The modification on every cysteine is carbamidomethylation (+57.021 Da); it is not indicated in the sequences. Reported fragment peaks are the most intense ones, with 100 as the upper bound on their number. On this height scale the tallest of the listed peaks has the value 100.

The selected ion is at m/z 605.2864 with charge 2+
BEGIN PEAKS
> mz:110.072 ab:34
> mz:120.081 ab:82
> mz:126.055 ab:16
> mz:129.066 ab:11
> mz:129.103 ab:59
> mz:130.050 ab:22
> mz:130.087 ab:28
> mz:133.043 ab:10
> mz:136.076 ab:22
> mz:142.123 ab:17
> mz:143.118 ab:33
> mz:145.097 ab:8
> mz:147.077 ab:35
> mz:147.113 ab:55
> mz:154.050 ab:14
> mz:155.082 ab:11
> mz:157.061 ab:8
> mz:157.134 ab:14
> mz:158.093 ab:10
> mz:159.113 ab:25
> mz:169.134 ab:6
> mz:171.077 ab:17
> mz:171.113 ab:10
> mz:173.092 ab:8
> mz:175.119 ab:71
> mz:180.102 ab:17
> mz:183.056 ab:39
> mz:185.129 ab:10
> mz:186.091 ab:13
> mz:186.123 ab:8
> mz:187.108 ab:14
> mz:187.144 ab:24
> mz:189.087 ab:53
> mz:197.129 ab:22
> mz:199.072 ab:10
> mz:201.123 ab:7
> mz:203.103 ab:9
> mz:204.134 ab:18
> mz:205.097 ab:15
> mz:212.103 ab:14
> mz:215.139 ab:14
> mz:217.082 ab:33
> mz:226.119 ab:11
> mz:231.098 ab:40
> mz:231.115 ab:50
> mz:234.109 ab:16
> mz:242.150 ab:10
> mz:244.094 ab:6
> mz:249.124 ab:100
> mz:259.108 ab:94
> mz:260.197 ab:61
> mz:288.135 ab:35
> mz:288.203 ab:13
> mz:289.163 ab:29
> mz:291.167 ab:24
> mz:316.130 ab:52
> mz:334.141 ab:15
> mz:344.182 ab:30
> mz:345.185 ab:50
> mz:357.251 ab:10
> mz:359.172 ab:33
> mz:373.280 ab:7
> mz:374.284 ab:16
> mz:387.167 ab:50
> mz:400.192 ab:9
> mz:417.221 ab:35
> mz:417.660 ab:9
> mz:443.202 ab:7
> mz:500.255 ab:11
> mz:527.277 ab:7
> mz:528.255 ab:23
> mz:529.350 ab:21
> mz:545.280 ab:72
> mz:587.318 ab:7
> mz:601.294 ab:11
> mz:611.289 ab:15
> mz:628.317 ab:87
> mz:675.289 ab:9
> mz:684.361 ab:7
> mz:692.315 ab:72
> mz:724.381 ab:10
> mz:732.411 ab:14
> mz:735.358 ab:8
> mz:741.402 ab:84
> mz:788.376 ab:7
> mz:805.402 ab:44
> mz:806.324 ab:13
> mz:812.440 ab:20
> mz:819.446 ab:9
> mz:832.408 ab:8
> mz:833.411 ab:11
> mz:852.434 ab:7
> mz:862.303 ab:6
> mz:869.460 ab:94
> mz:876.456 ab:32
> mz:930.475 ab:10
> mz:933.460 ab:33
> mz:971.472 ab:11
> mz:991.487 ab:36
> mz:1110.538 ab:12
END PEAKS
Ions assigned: {"y1 +R": 175.119, "y2 +N": 289.163, "y3 +Q": 417.221, "y4 +Q": 545.280, "y5 +M(ox)": 692.315, "y6 +L": 805.402, "y8 +GA": 933.460, "b3 +EFG": 334.141, "y1-NH3": 158.093, "y3-NH3": 400.192, "y4-NH3": 528.255, "y5-CH4SO": 628.317, "y5-NH3": 675.289, "y6-CH4SO": 741.402, "y6-NH3": 788.376, "y7-CH4SO": 812.440, "y8-CH4SO": 869.460, "b2-H2O": 259.108, "b3-H2O": 316.130, "b4-H2O": 387.167, "b5-H2O": 500.255, "a2": 249.124, "int GAL": 242.150, "Imm-F": 120.081}
Peptide call: EFGALM(ox)QQNR (0.99)
Calculated monoisotopic mass: 1208.5608 Da
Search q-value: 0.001
Measured neutral mass: 1208.558 Da

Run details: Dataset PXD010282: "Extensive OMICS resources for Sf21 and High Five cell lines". Species in the dataset: Spodoptera frugiperda and Trichoplusia ni. Sample conditions: strain: Sf21; material: cells; extract: tryptic peptides, high pH reversed-phase prefractionated; method: MaxQuant Andromeda peak list, HCD FTMS. The digestion used trypsin. Fragments with a clear isotope pattern were recalculated as singly charged ions.